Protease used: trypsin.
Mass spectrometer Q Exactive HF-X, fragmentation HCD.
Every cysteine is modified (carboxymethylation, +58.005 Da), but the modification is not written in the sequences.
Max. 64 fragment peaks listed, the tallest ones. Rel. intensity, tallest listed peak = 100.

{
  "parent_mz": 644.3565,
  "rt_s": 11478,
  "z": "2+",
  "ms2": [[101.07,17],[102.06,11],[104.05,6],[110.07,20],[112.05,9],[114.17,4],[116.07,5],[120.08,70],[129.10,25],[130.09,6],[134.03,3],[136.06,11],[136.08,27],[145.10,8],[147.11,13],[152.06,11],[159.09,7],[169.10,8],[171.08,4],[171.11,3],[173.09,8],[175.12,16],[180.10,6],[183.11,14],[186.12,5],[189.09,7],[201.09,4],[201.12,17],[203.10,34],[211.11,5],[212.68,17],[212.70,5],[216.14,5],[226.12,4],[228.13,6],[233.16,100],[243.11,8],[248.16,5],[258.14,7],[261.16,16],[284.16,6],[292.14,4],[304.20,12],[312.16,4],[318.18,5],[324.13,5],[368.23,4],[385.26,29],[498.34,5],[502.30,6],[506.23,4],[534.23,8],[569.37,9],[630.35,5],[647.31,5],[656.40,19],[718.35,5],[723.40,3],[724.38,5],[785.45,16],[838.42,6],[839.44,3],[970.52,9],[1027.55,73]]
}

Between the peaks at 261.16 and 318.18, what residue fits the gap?
The gap equals 57.02 and corresponds to glycine (G), which has a residue mass of 57.02.

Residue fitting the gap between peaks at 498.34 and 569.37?
Observed 71.03, residue mass 71.04, matched to alanine (A).

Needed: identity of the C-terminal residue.
The residue is arginine (R).

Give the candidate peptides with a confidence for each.
FIGGQESALPLR (high)

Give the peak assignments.
101.07 imm. Q, 102.06 imm. E, 120.08 imm. F, 171.11 int(IG), 175.12 y1, 228.13 int(IGG), 233.16 a2, 243.11 int(GGQ), 261.16 b2, 318.18 b3, 368.23 y3-17, 385.26 y3, 498.34 y4, 569.37 y5, 656.40 y6, 785.45 y7, 970.52 y9, 1027.55 y10